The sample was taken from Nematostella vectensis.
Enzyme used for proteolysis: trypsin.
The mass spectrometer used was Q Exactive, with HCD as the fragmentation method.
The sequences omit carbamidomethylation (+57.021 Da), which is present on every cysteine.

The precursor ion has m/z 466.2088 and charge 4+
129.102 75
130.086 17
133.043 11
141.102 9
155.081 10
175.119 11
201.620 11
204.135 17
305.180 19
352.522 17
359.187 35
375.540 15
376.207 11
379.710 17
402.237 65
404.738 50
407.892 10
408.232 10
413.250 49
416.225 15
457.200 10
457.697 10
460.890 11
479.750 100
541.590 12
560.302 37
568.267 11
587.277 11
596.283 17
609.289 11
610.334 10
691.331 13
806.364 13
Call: CGTNTHGAEKDMGTPTGK
Posterior probability: 90%
PTMs: only the fixed ones; Elemental formula: C73H120N24O29S2; Calculated mass: 1860.8094 Da; Precursor mass error: -1.8 ppm; Share of listed intensity explained: 41%; Backbone bonds with an ion: 7 of 17; Species: Nematostella vectensis; Measured neutral mass: 1860.806 Da; Order not fixed by the main ion series: C1-H6, G7-K10, G13-T14, G17-K18
Assignments: {"204.14": "y(2)", "305.18": "y(3)", "402.24": "y(4)", "201.62": "y(4)(2+)", "560.30": "y(6)", "691.33": "y(7)", "806.36": "y(8)", "596.28": "y(12)(2+)", "129.10": "y(1)-18", "130.09": "y(1)-17", "587.28": "y(12)-18(2+)", "133.04": "a(1)"}